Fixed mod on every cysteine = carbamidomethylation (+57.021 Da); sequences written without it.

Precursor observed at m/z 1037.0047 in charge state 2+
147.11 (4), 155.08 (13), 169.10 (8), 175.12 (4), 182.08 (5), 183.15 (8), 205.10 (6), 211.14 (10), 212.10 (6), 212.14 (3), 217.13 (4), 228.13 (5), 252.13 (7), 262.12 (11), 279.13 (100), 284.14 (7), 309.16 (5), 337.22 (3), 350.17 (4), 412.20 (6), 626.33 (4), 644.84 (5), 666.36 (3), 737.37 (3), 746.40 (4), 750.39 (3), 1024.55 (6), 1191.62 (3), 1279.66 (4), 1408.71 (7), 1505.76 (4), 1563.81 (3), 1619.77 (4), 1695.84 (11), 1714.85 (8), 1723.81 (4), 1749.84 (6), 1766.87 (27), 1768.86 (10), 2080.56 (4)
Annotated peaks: [(182.08, "y1 +Y"), (279.13, "y2 +P"), (350.17, "y3 +A"), (1714.85, "y15"), (205.10, "b2 +FG"), (262.12, "b3 +G"), (626.33, "b7"), (1024.55, "b10 +QNR"), (1723.81, "b16"), (1619.77, "b15-NH3"), (1695.84, "a16"), (155.08, "internal GP"), (169.10, "internal AP"), (212.10, "internal GGP"), (252.13, "internal GPP"), (284.14, "internal PW"), (309.16, "internal GGPP"), (412.20, "internal PWQ")]
Putative IDs: {"FGGPPGLQNRPWQNSSAPY": 0.90}
Modified residues: none
Error: +4.1 ppm
Intensity explained: 62%
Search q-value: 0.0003
Neutral mass: 2071.995 Da
Specificity: one end was not made by the enzyme

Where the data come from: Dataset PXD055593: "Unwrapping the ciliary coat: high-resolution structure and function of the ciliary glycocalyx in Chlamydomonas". The sample was obtained from Chlamydomonas reinhardtii. Conditions of this sample: strain: M32; genotype: wild type; material: isolated cilia. Digest: trypsin. Acquired on Q Exactive HF with HCD.